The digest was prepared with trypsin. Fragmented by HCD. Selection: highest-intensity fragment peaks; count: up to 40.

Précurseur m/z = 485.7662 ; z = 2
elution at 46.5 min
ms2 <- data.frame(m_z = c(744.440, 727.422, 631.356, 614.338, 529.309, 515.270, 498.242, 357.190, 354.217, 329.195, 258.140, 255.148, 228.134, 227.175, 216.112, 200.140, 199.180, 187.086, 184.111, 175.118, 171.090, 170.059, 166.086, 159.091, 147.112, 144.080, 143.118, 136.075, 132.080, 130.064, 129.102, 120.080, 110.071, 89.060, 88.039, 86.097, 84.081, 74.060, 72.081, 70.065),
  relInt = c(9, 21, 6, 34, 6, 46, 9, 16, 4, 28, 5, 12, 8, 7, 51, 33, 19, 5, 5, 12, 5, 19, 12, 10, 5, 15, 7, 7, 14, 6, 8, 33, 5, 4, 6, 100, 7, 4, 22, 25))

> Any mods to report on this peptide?
Yes - carbamidomethylation on the N-terminus.

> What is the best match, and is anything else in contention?
(cam)-WLVPGWR (0.85)

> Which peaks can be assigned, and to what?
86.097 [L/I immonium], 216.112 [a_1], 515.270 [y_4], 614.338 [y_5], 329.195 [a_2], 70.065 [P immonium], 72.081 [V immonium], 727.422 [y_6], 357.190 [b_2], 175.118 [y_1], 159.091 [W immonium], 498.242 [y_4-NH3], 258.140 [y_4++]

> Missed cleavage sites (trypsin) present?
Missed sites: 0.

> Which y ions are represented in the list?
y1, y4, y5 and y6.

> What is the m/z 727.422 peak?
The annotation at m/z 727.422 is y_6, which stands for the last 6 residues (LVPGWR), charge 1+.

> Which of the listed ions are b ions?
b2.